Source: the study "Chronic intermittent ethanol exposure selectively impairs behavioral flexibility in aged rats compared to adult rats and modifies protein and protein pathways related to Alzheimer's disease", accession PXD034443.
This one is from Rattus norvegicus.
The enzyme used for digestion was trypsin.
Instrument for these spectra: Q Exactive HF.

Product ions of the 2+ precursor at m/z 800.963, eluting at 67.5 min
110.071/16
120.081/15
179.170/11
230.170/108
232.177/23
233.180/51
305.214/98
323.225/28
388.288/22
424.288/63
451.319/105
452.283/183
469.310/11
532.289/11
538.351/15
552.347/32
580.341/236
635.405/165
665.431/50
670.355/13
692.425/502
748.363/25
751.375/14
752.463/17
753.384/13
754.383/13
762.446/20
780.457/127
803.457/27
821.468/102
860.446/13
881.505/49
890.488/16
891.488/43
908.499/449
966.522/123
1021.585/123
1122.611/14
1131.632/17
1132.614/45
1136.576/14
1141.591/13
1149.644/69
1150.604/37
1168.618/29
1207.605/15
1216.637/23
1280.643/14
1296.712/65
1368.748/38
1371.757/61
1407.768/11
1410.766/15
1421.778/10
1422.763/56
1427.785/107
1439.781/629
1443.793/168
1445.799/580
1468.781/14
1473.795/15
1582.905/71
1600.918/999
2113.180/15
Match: (+304.21)-FQLSEGPSK(+304.21)
Certainty: 0.99
Alternatives: -
Modified residues: a TMTpro tag on the N-terminus and a TMTpro tag on K9
Theoretical neutral mass: 1599.9118 Da
Backbone bonds with an ion: 8 of 8
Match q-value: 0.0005
Precursor neutral mass: 1599.911 Da
Residues whose order the peaks leave open: none
Explained peaks:
1600.918,parent
692.425,y4
908.499,y6
580.341,b2
452.283,b1
635.405,y3
780.457,b4
1021.585,y7
966.522,b6
451.319,y1
821.468,y5
305.214,tag ion
1149.644,y8
424.288,a1
665.431,a3
891.488,b5-H2O
1150.604,b8
552.347,a2
803.457,y5-H2O
762.446,b4-H2O
1131.632,y8-H2O
752.463,a4
890.488,y6-H2O
538.351,y2
120.081,imm(F)
1122.611,a8